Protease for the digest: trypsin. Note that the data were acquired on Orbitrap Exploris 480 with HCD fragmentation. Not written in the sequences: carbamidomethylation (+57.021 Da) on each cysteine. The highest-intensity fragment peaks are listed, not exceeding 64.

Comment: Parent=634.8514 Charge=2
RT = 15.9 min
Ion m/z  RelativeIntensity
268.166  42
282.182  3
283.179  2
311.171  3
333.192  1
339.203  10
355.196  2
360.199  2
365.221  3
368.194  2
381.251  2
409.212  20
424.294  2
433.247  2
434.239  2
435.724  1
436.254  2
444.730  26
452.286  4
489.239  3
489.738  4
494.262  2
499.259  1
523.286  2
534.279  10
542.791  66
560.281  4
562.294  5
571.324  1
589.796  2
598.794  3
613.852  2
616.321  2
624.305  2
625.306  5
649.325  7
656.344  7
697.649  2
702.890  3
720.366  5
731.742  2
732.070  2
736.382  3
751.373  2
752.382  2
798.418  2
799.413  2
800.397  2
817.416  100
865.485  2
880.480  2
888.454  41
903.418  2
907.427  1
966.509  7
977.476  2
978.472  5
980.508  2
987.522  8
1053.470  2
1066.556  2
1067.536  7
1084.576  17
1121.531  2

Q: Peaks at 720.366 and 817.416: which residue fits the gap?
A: For a gap of 97.050, the match is proline (P), with residue mass 97.053.

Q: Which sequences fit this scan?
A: AIPVAPASGATASR
Assignment confidence: 99%
Alternative assignments: none

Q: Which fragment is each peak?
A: 268.166 internal-PVA | 282.182 b3+ | 333.192 y3+ | 339.203 internal-VAPA | 365.221 internal-PVAP | 381.251 b4+ | 409.212 y9++ | 424.294 a5+ | 434.239 y4+ | 435.724 y10-H2O++ | 436.254 internal-PVAPA | 444.730 y10++ | 452.286 b5+ | 494.262 y11++ | 523.286 internal-PVAPAS | 534.279 y12-NH3++ | 542.791 y12++ | 562.294 y6+ | 649.325 y7+ | 720.366 y8+ | 799.413 y9-H2O+ | 800.397 y9-NH3+ | 817.416 y9+ | 888.454 y10+ | 987.522 y11+ | 1066.556 y12-H2O+ | 1084.576 y12+
Probably co-isolated: AAPAAPAAQPKPPAPAPEKPAAAKPAAAPAQAGGR/5 at m/z 633.95, with 311.171 b4+ | 360.199 y4+ | 656.344 y7+ | 798.418 y9+ | 966.509 y11+